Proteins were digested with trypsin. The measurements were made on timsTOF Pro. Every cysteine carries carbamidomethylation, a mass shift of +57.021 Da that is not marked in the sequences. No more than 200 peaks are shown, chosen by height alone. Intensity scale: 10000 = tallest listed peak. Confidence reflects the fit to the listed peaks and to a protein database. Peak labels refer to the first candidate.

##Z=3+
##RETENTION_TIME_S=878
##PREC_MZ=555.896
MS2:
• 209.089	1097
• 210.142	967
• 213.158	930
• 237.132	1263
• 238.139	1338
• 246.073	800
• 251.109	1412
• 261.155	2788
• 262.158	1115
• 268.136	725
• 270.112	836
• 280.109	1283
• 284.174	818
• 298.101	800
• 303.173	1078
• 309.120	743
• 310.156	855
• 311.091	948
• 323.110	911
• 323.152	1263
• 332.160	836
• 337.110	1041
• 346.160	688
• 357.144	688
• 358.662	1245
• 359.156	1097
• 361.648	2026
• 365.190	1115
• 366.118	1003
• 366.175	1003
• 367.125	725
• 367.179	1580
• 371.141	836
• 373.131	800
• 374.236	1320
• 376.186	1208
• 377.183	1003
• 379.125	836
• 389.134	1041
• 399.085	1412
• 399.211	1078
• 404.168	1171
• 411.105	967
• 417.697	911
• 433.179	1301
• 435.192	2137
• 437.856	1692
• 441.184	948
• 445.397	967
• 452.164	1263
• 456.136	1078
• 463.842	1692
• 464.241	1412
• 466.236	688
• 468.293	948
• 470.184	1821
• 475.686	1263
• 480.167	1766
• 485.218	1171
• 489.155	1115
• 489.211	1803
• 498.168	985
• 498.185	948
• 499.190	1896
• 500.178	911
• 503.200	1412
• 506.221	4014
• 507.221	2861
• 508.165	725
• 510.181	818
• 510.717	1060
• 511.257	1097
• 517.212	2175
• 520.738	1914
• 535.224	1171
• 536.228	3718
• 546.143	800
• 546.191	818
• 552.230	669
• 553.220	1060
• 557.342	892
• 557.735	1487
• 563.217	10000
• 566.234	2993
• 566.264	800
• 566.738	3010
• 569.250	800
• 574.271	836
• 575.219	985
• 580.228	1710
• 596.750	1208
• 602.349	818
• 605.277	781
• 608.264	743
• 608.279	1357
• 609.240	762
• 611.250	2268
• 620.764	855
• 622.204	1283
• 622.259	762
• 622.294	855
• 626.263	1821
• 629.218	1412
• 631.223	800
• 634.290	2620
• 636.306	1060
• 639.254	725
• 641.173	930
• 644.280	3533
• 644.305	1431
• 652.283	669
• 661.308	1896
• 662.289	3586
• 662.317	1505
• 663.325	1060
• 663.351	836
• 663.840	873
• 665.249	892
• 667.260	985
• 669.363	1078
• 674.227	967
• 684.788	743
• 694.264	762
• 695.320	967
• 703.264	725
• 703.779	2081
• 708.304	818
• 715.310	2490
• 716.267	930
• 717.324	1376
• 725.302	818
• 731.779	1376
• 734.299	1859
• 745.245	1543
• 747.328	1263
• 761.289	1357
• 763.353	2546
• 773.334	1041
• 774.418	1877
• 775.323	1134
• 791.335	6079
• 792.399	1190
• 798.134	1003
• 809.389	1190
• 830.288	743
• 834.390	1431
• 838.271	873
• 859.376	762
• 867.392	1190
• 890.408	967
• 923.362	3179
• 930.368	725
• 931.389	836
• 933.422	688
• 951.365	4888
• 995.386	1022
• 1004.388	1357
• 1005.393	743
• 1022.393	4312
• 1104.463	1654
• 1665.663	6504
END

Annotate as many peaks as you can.
y3 261.155, y4 376.186, y6 644.280, y7 715.310, y9 1004.388, y10++ 552.230, y11++ 620.764, y13++ 684.788, b3 298.101, b6 563.217, b7 662.289, b8 791.335, b9 951.365, b10 1022.393, b11++ 580.228, b13++ 703.264, b14++ 731.779, y4-NH3 359.156, y5-H2O 489.211, y6-H2O 626.263, b4-H2O 337.110, b6-NH3 546.191, b8-H2O 773.334, b10-NH3++ 503.200, b13-H2O++ 694.264, a3 270.112, a6 535.224, a7 634.290, a9 923.362, parent 1665.663, int. GAHV 365.190, int. HVE 366.175, y3 M+1 262.158, y9 M+1 1005.393

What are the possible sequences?
[Gln->pyro-Glu]-QGEGAHVECAHMDGGK (0.99)

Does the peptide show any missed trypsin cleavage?
None present.

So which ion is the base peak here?
Identity of m/z 563.217: b6 - the first 6 residues (QGEGAH), charge 1+.